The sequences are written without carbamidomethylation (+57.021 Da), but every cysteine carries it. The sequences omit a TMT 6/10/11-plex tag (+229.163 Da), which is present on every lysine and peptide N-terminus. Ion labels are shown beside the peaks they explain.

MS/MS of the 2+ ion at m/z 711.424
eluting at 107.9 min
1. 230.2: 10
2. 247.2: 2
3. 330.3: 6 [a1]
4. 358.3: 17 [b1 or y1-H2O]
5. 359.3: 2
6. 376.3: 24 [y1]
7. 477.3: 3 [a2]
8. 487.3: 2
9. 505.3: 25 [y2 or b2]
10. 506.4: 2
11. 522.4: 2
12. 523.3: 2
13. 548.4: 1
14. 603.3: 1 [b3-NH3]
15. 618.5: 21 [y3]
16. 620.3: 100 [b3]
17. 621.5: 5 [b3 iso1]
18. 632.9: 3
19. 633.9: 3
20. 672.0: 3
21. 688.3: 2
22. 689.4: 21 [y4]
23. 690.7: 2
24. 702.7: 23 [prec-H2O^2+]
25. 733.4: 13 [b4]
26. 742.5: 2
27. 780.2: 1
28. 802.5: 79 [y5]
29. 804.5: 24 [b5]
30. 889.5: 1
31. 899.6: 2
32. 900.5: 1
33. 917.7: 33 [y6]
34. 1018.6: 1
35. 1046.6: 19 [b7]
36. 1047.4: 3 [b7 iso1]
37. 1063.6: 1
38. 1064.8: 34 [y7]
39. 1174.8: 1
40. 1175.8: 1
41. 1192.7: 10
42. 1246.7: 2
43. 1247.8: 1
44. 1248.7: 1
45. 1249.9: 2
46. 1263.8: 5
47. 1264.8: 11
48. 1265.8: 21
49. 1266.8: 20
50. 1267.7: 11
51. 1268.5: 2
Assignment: QFDLALEK, 99%
Modifications: only the fixed ones; Chemical formula: C60[13C]8H110N12[15N]2O18; Theoretical neutral mass: 1420.8332 Da; Share of listed intensity explained: 77%; Bond coverage: 6 of 7; Source protein: Uncharacterized protein (PAPYR_6440, A0ABQ8UF94); Location: 58-65; Species: Paratrimastix pyriformis; Observed mass: 1420.833 Da

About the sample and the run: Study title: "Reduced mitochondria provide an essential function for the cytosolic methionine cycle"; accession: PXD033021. The sample was obtained from Paratrimastix pyriformis. The sample: material: cells; tmt channels: differential centrifugation subcellular fractions (LOPIT). Protease used: trypsin. Recorded with CID fragmentation (instrument: Orbitrap Fusion). Fragment m/z values are accurate only to about 0.5.